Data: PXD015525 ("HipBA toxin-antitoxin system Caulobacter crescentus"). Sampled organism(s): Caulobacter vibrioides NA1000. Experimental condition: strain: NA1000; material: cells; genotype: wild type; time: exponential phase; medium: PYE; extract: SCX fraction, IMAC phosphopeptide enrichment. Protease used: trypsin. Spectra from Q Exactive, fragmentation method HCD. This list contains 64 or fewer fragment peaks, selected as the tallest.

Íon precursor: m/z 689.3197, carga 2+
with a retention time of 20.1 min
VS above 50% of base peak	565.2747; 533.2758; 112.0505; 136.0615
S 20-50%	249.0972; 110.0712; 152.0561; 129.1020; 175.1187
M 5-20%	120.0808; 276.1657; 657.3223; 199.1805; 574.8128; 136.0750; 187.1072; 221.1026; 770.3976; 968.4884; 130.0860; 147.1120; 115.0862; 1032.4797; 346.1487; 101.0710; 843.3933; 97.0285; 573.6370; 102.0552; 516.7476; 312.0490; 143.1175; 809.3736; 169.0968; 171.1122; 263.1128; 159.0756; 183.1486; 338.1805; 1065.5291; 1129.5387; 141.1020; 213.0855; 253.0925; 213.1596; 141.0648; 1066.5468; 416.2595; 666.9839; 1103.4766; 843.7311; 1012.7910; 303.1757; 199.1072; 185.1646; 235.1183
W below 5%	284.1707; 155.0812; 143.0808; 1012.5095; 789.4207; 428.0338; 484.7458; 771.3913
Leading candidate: [Gln->pyro-Glu]-QHPPM[Oxidation]EGWIQR
Estimated confidence: fairly confident, 95%
Modifications: cyclisation to pyroglutamate on the N-terminus and oxidation on M5
Formula: C61H88N18O17S
Bond coverage: 5 of 10
From protein: M28-family zinc peptidase (CCNA_03205, A0A0H3CE84)
Protein positions: 238-248
Protein's organism: Caulobacter vibrioides
Order taken from the database: Q1-H2, P4-W8
Fragment assignments: 101.0710 -> immonium Q; 102.0552 -> immonium E; 110.0712 -> immonium H; 175.1187 -> y1; 221.1026 -> a2; 249.0972 -> b2; 303.1757 -> y2; 346.1487 -> b3; 416.2595 -> y3; 484.7458 -> y8-CH4SO^2; 516.7476 -> y8^2; 533.2758 -> y9-CH4SO^2; 565.2747 -> y9^2; 657.3223 -> prec-CH4SO^2; 770.3976 -> y6-H2O; 968.4884 -> y8-CH4SO; 1032.4797 -> y8; 1129.5387 -> y9